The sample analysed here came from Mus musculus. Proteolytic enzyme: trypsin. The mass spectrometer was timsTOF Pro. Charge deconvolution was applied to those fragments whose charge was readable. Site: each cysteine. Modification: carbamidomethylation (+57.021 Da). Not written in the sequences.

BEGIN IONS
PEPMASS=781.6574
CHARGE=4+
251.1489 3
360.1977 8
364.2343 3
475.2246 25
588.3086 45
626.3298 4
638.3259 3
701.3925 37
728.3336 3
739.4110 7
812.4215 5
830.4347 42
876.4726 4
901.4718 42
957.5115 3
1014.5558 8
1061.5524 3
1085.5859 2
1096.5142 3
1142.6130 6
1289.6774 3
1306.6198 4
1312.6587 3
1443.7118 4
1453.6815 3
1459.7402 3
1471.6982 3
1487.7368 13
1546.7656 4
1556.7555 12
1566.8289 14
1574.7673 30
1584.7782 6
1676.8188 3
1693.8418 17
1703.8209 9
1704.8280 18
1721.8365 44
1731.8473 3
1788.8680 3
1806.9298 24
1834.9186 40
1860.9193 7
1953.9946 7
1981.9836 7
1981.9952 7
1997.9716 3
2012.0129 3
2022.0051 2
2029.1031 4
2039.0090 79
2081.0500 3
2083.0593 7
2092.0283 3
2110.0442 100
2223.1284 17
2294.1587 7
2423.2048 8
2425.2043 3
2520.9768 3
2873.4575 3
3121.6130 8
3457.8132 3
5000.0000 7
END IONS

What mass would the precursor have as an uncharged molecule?
3122.600 Da, from (m/z − 1.00728) × 4.

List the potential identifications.
LHLDFIHANSTTHSFLFGALAELLDNAR (0.99)

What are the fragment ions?
- b2, 251.1489
- y3, 360.1977
- b3, 364.2343
- y4, 475.2246
- y5, 588.3086
- b5, 626.3298
- y6, 701.3925
- b6, 739.4110
- y7-H2O, 812.4215
- y7, 830.4347
- b7, 876.4726
- y8, 901.4718
- y9, 1014.5558
- b9, 1061.5524
- y10, 1085.5859
- y11, 1142.6130
- y12, 1289.6774
- a13, 1459.7402
- b13, 1487.7368
- a14, 1546.7656
- b14-H2O, 1556.7555
- b14, 1574.7673
- a15, 1693.8418
- b15-H2O, 1703.8209
- b15, 1721.8365
- a16, 1806.9298
- b16, 1834.9186
- a17, 1953.9946
- b17, 1981.9952
- b18, 2039.0090
- b19-H2O, 2092.0283
- b19, 2110.0442
- b20, 2223.1284
- b21, 2294.1587
- b22, 2423.2048
- y26, 2873.4575

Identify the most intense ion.
The ion at m/z 2110.0442 is b19, corresponding to the first 19 residues (LHLDFIHANSTTHSFLFGA), charge 1+.

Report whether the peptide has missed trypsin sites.
No.

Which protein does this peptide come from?
MORC family CW-type zinc finger protein 1 (Morc1, Q9WVL5), residues 12 to 39.

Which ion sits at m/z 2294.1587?
m/z 2294.1587 represents b21, namely the first 21 residues (LHLDFIHANSTTHSFLFGALA), charge 1+.